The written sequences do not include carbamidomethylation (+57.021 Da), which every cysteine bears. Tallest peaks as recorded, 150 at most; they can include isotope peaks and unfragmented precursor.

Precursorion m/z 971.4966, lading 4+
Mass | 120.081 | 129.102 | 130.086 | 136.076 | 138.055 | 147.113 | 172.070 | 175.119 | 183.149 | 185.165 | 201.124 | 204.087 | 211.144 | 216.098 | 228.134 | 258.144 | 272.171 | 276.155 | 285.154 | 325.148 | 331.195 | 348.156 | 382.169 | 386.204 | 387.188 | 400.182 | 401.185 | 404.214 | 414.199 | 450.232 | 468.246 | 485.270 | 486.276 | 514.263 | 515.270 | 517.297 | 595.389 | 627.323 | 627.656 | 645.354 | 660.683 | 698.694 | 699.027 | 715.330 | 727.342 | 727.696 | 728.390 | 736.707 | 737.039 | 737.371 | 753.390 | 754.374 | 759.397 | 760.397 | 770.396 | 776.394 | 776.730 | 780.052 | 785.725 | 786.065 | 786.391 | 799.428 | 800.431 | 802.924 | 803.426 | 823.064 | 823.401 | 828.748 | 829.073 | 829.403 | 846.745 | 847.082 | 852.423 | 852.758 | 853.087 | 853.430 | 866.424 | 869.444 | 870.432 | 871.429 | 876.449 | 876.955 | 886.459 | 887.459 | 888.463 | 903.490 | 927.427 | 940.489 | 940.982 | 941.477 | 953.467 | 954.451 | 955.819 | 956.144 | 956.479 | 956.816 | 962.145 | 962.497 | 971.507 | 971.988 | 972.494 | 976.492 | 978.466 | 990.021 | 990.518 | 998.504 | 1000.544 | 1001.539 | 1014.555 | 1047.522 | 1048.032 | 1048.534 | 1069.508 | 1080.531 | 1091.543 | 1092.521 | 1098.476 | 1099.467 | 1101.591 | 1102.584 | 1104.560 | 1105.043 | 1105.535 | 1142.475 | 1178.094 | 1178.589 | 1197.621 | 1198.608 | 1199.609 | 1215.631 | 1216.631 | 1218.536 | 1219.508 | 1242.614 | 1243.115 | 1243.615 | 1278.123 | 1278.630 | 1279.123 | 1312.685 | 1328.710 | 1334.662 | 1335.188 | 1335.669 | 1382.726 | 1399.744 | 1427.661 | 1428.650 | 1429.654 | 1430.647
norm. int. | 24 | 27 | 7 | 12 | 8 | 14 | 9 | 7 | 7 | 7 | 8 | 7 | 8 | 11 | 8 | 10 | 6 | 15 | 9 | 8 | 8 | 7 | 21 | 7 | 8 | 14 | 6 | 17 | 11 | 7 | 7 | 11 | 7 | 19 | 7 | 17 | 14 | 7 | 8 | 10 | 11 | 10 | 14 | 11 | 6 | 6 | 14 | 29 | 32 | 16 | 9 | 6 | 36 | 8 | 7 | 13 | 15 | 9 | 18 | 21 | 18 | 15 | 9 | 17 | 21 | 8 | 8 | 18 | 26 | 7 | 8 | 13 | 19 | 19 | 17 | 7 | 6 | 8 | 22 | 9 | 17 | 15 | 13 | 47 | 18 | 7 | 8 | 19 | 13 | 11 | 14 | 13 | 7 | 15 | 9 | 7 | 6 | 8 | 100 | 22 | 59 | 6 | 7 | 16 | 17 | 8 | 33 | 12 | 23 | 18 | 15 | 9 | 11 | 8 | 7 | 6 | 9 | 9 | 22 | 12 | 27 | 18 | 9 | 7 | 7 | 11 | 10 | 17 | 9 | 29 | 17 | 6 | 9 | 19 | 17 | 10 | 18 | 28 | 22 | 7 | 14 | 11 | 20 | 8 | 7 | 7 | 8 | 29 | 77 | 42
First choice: RELDTIASKPAGEHVFQVDNFEALNTIQNQLQEK [99%]
Mods: none
Chemical formula: C169H268N48O57
Error: +0.6 ppm
Explained intensity: 54%
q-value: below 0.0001
Stretches of unproven order: R1-D4, T5-I6, P10-H14
Peak assignments: y7 at 887.459 | y6 at 759.397 | y8 at 1000.544 | b20 3+ M+1 at 737.039 | b20 3+ at 736.707 | y10 at 1215.631 | b23 2+ M+1 at 1278.630 | b20 2+ at 1104.560 | y1-H2O at 129.102 | Imm-F at 120.081 | b9 at 1014.555 | y9 at 1101.591 | y7-NH3 at 870.432 | b23 2+ M+2 at 1279.123 | b15 2+ M+1 at 803.426 | b21 3+ M+1 at 786.065 | b23 3+ M+1 at 852.758 | b23 3+ at 852.423 | b22 2+ at 1242.614 | b17 2+ at 940.489 | b4 at 514.263 | b23 2+ at 1278.123 | b21 3+ at 785.725 | b22 3+ at 828.748 | y7 M+1 at 888.463 | b19 2+ at 1047.522 | y3 at 404.214 | b18 2+ M+1 at 990.518 | y4 at 517.297 | b22 2+ M+1 at 1243.115 | y10 M+1 at 1216.631 | b23 3+ M+2 at 853.087 | y10-NH3 at 1198.608 | b16 2+ at 876.449 | b15 2+ at 802.924 | b18 2+ at 990.021 | b20 3+ M+2 at 737.371 | b19 2+ M+1 at 1048.032 | b16 2+ M+1 at 876.955 | b7 at 799.428 | y2 at 276.155 | y11 at 1328.710 | y1 at 147.113 | b19 3+ M+1 at 699.027 | b6 at 728.390 | b8 at 886.459 | y8 M+1 at 1001.539 | internal NT at 216.098 | b24 2+ at 1334.662 | b21 2+ M+1 at 1178.589 | b22 2+ M+2 at 1243.615 | b19 3+ at 698.694 | y2-H2O at 258.144 | y10-H2O at 1197.621 | y5 at 645.354 | y7-NH3 M+1 at 871.429 | b14 2+ at 753.390 | b7 M+1 at 800.431 | b19 2+ M+2 at 1048.534 | y10-NH3 M+1 at 1199.609 | b8-NH3 at 869.444 | b17 3+ M+1 at 627.656 | y6 M+1 at 760.397 | y3-NH3 at 387.188 | internal QV at 228.134 | b21 2+ at 1178.094 | y12 at 1399.744 | internal FEA at 348.156 | b4 M+1 at 515.270 | b17 3+ at 627.323 | y12-NH3 at 1382.726 | y1-NH3 at 130.086 | y3-H2O at 386.204

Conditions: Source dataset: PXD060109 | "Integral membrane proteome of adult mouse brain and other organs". The sample is from Mus musculus. Experimental condition: genotype: wild type; material: spleen; extract: integral membrane fraction (carbonate-extracted); time: adult. Proteins were subjected to digestion with trypsin.